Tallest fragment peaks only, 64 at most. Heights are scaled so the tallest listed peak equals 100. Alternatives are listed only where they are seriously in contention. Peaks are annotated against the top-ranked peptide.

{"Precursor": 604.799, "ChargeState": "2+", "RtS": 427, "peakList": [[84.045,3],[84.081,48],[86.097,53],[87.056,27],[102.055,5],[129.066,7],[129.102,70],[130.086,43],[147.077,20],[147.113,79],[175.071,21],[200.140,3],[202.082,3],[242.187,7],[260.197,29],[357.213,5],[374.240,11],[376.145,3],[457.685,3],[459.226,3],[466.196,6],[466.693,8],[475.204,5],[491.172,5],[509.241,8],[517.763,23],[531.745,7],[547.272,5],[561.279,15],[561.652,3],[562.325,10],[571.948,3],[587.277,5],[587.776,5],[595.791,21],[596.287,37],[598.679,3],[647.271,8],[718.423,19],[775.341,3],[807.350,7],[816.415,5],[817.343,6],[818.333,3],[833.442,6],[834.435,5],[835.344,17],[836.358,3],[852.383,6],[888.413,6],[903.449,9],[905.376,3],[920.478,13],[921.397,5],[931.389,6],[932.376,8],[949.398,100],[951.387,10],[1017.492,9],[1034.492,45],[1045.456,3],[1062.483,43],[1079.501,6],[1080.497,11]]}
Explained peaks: [(147.113, "y1"), (260.197, "y2"), (374.240, "y3"), (562.325, "y5"), (718.423, "y6"), (833.442, "y7"), (920.478, "y8"), (517.763, "y9^2+"), (561.279, "y10^2+"), (175.071, "b2"), (376.145, "b4"), (491.172, "b5"), (647.271, "b6"), (835.344, "b8"), (949.398, "b9"), (475.204, "b9^2+"), (1062.483, "b10"), (531.745, "b10^2+"), (129.102, "y1-H2O"), (130.086, "y1-NH3"), (242.187, "y2-H2O"), (357.213, "y3-NH3"), (816.415, "y7-NH3"), (903.449, "y8-NH3"), (1017.492, "y9-NH3"), (817.343, "b8-H2O"), (818.333, "b8-NH3"), (931.389, "b9-H2O"), (932.376, "b9-NH3"), (466.196, "b9-H2O^2+"), (466.693, "b9-NH3^2+"), (1045.456, "b10-NH3"), (147.077, "a2"), (921.397, "a9"), (1034.492, "a10"), (595.791, "p-H2O^2+"), (596.287, "p-NH3^2+"), (202.082, "int SN"), (84.081, "imm(K-NH3)"), (86.097, "imm(L/I)"), (87.056, "imm(N)")]
Top hit: SSNSDRSTNLK
Confidence: confident, 99%
PTMs: none
Bond coverage: 9 of 10
Precursor neutral mass: 1207.583 Da

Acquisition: The analysed material came from Homo sapiens. For digestion, trypsin was used. The experiment used HCD for fragmentation.